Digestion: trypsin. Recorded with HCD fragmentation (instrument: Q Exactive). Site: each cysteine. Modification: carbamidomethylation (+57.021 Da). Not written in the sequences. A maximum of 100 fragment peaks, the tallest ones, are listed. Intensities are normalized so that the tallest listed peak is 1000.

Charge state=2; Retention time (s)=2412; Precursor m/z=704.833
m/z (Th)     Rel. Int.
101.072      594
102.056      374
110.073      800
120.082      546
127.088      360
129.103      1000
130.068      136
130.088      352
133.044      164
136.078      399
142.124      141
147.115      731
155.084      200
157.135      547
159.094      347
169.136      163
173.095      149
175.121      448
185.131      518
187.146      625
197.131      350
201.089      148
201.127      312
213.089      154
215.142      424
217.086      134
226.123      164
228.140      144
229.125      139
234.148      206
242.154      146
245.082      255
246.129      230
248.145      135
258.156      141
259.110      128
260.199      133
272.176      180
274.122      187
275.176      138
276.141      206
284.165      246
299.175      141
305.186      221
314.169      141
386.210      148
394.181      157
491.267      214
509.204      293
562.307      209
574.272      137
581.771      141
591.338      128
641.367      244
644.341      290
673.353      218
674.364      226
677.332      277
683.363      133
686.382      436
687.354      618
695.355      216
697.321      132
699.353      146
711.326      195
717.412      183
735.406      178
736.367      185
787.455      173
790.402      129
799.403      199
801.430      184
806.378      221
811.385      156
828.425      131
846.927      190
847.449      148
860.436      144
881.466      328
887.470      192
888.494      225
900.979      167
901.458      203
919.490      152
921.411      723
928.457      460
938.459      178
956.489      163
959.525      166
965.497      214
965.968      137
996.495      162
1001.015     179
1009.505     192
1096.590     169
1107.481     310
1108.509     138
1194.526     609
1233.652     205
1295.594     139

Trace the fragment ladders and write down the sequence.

The precursor's neutral mass is 1407.651 Da, given m/z 704.833 and charge 2+.

y series, read from the C-terminus, starting from water plus a proton (19.018):
y1 147.115: +128.097 = K
y2 234.148: +87.033 = S
y3 305.186: +71.038 = A
y4 491.267: +186.081 = W
y5 562.307: +71.040 = A
y6 677.332: +115.025 = D
y7 806.378: +129.046 = E
y8 921.411: +115.033 = D
y9 1107.481: +186.070 = W
y10 1194.526: +87.045 = S
The whole peptide (MH+) lies 214.13 above the last y ion, matching a gap, perhaps L/I + T

Combined: {214.13}SWDEDAWASK. These steps give only the mass of each gap.

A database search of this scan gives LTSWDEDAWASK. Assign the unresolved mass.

Gap 214.13 -> LT (214.132)
Calculated mass 1407.631 Da; observed 1407.651 Da.

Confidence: secure, 99%
Fragment ions:
m/z 102.06: Imm-E
m/z 129.10: y1-H2O
m/z 130.09: y1-NH3
m/z 147.12: y1
m/z 159.09: Imm-W
m/z 187.15: a2
m/z 197.13: b2-H2O
m/z 215.14: b2
m/z 234.15: y2
m/z 284.17: b3-H2O
m/z 305.19: y3
m/z 491.27: y4
m/z 562.31: y5
m/z 677.33: y6
m/z 806.38: y7
m/z 921.41: y8
m/z 1107.48: y9
m/z 1194.53: y10